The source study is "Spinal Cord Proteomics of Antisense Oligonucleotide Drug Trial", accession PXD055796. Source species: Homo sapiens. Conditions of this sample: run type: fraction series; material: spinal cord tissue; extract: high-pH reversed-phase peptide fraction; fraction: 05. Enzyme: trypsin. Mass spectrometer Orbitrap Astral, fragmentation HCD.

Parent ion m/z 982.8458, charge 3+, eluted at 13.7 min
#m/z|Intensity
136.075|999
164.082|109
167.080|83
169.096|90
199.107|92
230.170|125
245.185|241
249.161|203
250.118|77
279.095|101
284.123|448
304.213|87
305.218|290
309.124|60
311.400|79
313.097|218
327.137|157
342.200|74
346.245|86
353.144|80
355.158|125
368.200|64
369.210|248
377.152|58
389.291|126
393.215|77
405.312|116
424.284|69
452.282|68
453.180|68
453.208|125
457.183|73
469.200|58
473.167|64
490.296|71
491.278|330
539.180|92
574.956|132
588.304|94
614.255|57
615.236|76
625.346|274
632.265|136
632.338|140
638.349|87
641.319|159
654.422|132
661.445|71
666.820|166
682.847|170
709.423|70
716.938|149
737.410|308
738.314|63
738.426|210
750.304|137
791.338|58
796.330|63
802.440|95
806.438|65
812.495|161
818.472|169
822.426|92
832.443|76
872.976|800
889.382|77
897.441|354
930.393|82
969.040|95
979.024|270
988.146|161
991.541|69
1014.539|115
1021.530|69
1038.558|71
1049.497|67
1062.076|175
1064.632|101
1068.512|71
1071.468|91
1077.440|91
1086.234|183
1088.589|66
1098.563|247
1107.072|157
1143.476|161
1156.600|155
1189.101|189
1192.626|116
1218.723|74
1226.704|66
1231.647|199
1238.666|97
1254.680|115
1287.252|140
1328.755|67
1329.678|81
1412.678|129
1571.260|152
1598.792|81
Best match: [+304.2071]-ADFVC[+57.0215]STVQK[+304.2071]PDAANYYYLI
Probability: 90%
Runners-up: none close
Modified residues: a TMTpro tag on the N-terminus, carbamidomethylation on C5 and a TMTpro tag on K10
Formula: C123[13C]14H206N26[15N]4O39S
Calculated monoisotopic mass: 2945.5130 Da
Mass error: +0.9 ppm
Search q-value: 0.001
Protein match: Anillin (ANLN, Q9NQW6)
Precursor neutral mass: 2945.516 Da
Peptide ends: one end was not made by the enzyme
Residues the ladder does not order: A1-D2, S6-K10, P11-D12, A14-N15
Fragment ions: {"imm Y": 136.075, "y2+": 245.185, "int. PDA": 284.123, "int. PDAA": 355.158, "int. PDAAN": 469.200, "b2+": 491.278, "int. PDAANY": 632.265, "b3+": 638.349, "b4+": 737.410, "b10++": 872.976, "b5+": 897.441, "b12++": 979.024, "b13++": 1014.539, "b15-NH3++": 1098.563, "b15++": 1107.072}